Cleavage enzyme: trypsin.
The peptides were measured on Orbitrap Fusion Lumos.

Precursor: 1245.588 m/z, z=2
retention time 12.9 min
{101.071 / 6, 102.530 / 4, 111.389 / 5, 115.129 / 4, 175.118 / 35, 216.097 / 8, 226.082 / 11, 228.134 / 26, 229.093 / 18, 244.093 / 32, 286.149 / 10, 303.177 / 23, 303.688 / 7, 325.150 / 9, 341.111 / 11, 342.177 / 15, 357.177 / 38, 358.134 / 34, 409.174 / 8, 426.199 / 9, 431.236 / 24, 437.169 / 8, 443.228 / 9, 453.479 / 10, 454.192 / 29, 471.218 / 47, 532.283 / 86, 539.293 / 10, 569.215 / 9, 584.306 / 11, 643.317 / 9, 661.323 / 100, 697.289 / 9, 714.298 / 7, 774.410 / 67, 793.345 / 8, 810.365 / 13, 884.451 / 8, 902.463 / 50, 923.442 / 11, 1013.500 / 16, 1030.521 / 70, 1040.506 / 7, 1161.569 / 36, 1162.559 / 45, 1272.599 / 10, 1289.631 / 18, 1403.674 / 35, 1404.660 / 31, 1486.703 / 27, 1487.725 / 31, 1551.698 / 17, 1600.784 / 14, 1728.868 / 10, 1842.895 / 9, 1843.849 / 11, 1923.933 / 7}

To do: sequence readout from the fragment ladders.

Taking the precursor at m/z 1245.588 with its charge of 2+, we get a neutral mass of 2489.161 Da.

y ions read from the C-terminal end; the starting point is water plus a proton (19.018):
y1 175.118: +156.100 = R
y2 303.177: +128.059 = Q
y3 431.236: +128.059 = Q
y4 532.283: +101.047 = T
y5 661.323: +129.040 = E
y6 774.410: +113.087 = L/I
y7 902.463: +128.053 = Q
y8 1030.521: +128.058 = Q
y9 1161.569: +131.048 = M
y10 1289.631: +128.062 = Q
y11 1403.674: +114.043 = N
How far from the last y ion to MH+? 1086.49 = a gap (residues unknown)

b fragments, read from the N-terminus, starting with one proton (1.007):
b2 228.134: +227.127 = maybe A + R, or L/I + N, or Q + V; order not shown
b3 342.177: +114.043 = N
b4 471.218: +129.041 = E
b5 584.306: +113.088 = L/I

b 584.306 plus y 1403.674 differs from the neutral mass plus two protons by 503.20 = a gap (residues unknown)

Together the steps give <gap 227.127>NEL<gap 503.20>NQMQQLETQQR, with each open stretch written as its mass. Leu and Ile weigh the same, so both are written L.

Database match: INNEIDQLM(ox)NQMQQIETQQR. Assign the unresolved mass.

227.127 Da is IN, whose residues add up to 227.127.
503.20 Da is DQLM(ox), whose residues add up to 503.205.
Calculated mass 2489.164 Da; observed 2489.161 Da.

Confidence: near certain, 99%
What each peak is: {"y5": 661.323, "y4": 532.283, "y8": 1030.521, "y6": 774.410, "y7": 902.463, "b4": 471.218, "int. NEI": 357.177, "y9": 1161.569, "y1": 175.118, "y11": 1403.674, "int. NNE": 358.134, "int. NE": 244.093, "b4-NH3": 454.192, "y12-CH4SO": 1486.703, "b2": 228.134, "y3": 431.236, "y2": 303.177, "y10": 1289.631, "int. NN": 229.093, "y8-NH3": 1013.500, "b3": 342.177, "b7-NH3": 810.365, "b8-NH3": 923.442, "int. NE-H2O": 226.082, "b5": 584.306, "y2-NH3": 286.149, "y10-NH3": 1272.599, "a4": 443.228, "b3-NH3": 325.150, "y5-H2O": 643.317, "int. NE-CO": 216.097, "y7-H2O": 884.451, "imm. Q": 101.071}